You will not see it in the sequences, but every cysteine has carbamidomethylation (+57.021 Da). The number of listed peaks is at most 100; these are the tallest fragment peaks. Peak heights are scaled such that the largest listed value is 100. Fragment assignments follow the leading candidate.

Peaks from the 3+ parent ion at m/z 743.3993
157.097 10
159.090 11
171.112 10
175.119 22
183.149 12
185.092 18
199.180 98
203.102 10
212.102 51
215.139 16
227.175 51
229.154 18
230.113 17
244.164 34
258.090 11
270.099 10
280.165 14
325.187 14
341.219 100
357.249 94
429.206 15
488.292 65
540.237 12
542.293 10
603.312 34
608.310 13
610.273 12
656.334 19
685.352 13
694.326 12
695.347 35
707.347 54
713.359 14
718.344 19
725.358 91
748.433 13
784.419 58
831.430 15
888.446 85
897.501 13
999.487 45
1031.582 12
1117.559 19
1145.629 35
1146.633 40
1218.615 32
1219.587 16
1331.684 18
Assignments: y3 at 357.249 | y4 at 488.292 | y5 at 603.312 | y6 at 718.344 | y7 at 831.430 | y8 at 888.446 | y10 at 1117.559 | y11 at 1218.615 | y12 at 1331.684 | b2 at 227.175 | b7 at 685.352 | b8 at 784.419 | b9 at 897.501 | y9-NH3 at 999.487 | a2 at 199.180 | int GI at 171.112 | int TT-H2O at 185.092 | int TT at 203.102 | int TQ-H2O at 212.102 | int LT at 215.139 | int TQ at 230.113
Potential peptides:
  ILESGANVILTTQGIDDMPLK, very strong
Modifications: none
Elemental formula: C97H166N24O33S
Precursor error: -0.4 ppm
Backbone bonds with an ion: 12 of 20
Organism: Plasmodium berghei
Neutral mass: 2227.176 Da

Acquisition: The digesting enzyme was trypsin. MS/MS acquired on Q Exactive Plus.